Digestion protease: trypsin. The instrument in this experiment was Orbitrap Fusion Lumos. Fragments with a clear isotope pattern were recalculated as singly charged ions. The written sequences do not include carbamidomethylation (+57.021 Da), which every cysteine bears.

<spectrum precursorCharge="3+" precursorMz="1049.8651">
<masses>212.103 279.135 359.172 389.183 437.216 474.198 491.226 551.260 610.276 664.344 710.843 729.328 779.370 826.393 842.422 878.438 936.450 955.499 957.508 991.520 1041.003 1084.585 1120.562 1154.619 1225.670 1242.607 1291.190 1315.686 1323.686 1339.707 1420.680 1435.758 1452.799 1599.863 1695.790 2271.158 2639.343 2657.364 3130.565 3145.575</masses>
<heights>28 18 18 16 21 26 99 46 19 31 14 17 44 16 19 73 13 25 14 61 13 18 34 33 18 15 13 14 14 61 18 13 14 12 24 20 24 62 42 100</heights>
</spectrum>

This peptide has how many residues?
Peptide length = 28 residues.

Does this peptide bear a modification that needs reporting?
No, none to report.

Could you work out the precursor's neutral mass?
The expression (m/z − 1.00728) × 3 evaluates to 3146.573 Da.

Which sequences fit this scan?
1. LGEHNIDVLEGNEQFINAAKIITHPNFN | 99%

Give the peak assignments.
y4 491.226 | y6 729.328 | y7 842.422 | y8 955.499 | y10 1154.619 | y11 1225.670 | y12 1339.707 | y13 1452.799 | y14 1599.863 | b4 437.216 | b5 551.260 | b6 664.344 | b7 779.370 | b8 878.438 | b9 991.520 | b10 1120.562 | b13 1420.680 | b13++ 710.843 | b15 1695.790 | b24 2657.364 | y4-NH3 474.198 | y13-NH3 1435.758 | b24-H2O 2639.343 | internal-PN 212.103 | internal-PNF 359.172

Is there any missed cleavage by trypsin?
1, on the C-terminal side of K20.

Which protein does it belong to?
Trypsin (P00761, Sus scrofa), residues 58 to 85.

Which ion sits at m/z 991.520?
m/z 991.520 = b9; the first 9 residues (LGEHNIDVL), charge 1+.

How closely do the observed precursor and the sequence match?
Since the calculated m/z is 1049.8668, the error works out to -1.6 ppm.